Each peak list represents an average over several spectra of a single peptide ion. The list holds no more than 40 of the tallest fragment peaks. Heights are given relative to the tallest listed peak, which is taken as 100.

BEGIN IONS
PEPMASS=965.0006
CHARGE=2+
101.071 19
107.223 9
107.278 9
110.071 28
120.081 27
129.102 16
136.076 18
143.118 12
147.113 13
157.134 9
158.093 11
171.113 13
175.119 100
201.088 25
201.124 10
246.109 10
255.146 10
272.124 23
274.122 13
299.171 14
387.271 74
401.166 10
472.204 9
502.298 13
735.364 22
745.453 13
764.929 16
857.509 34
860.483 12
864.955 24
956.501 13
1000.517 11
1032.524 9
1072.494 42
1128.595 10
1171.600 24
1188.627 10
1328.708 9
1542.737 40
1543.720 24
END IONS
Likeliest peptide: AEAEALGVPPDLIEDVLR plus a sodium ion in place of a proton (+21.982 Da), site not determined, probability 0.99
Protein match: T-protein (tyrA, P07023); Protein's organism: Escherichia coli
Matched peaks:
143.118	internal-LG-CO
158.093	y1-NH3
171.113	internal-LG
175.119	y1
201.088	b2
272.124	b3
387.271	y3
401.166	b4
472.204	b5
502.298	y4
857.509	y7
864.955	y16^2
1072.494	b11
1171.600	y10-NH3
1188.627	y10
1542.737	b15
1543.720	b15 isotope

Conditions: The origin of the sample is Escherichia coli. Fragmentation type: HCD.